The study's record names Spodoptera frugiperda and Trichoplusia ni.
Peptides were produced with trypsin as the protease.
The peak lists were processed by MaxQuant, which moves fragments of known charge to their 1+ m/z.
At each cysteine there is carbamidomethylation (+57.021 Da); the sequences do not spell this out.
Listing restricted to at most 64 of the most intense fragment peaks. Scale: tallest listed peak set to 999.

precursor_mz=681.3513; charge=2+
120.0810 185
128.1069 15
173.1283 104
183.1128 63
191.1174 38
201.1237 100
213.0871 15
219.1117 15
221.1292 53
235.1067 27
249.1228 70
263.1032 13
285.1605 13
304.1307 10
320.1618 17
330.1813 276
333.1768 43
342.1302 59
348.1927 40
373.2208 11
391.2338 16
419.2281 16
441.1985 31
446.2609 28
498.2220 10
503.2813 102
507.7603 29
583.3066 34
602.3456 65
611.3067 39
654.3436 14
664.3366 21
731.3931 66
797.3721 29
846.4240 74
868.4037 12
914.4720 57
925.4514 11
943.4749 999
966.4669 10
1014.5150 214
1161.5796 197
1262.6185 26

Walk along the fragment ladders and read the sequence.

The precursor is at m/z 681.3513, its charge is 2+, and its neutral mass is 1360.688 Da.

Here is the y series, read from the C-terminus and starting from water plus a proton (19.018):
y? 333.1768: +314.1590 = maybe K + W; order not shown
y? 446.2609: +113.0841 = L/I
y? 503.2813: +57.0204 = G
y? 602.3456: +99.0643 = V
y? 731.3931: +129.0475 = E
y? 846.4240: +115.0309 = D
y? 943.4749: +97.0509 = P
y? 1014.5150: +71.0401 = A
y? 1161.5796: +147.0646 = F
y? 1262.6185: +101.0389 = T
Whole peptide (MH+) minus the last y ion: 99.08 = V

For the b series, read from the N-terminus and start from a proton (1.007):
b2 201.1237: +200.1164 = maybe L/I + S, or T + V; order not shown
b3 348.1927: +147.0690 = F
b4 419.2281: +71.0354 = A

Reading, N- to C-terminus: VTFAPDEVGL<gap 314.1590> (unresolved stretches are given as masses). L is written for L/I.

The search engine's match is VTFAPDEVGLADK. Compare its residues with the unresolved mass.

314.1590: ADK, 314.159 by calculation
Calculated mass 1360.687 Da; observed 1360.688 Da.

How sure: 99%
Interpreted peaks:
imm(F): 120.0810
a2: 173.1283
b2-H2O: 183.1128
int. FA-CO: 191.1174
b2: 201.1237
int. PD: 213.0871
int. FA: 219.1117
int. TF-CO: 221.1292
int. TF: 249.1228
int. TFA: 320.1618
b3-H2O: 330.1813
y3: 333.1768
int. PDE: 342.1302
b3: 348.1927
a4: 391.2338
b4: 419.2281
int. PDEV: 441.1985
y4: 446.2609
int. PDEVG: 498.2220
y5: 503.2813
y10^2: 507.7603
y6: 602.3456
int. PDEVGL: 611.3067
y7: 731.3931
y8: 846.4240
y9-H2O: 925.4514
y9: 943.4749
y10: 1014.5150
y11: 1161.5796
y12: 1262.6185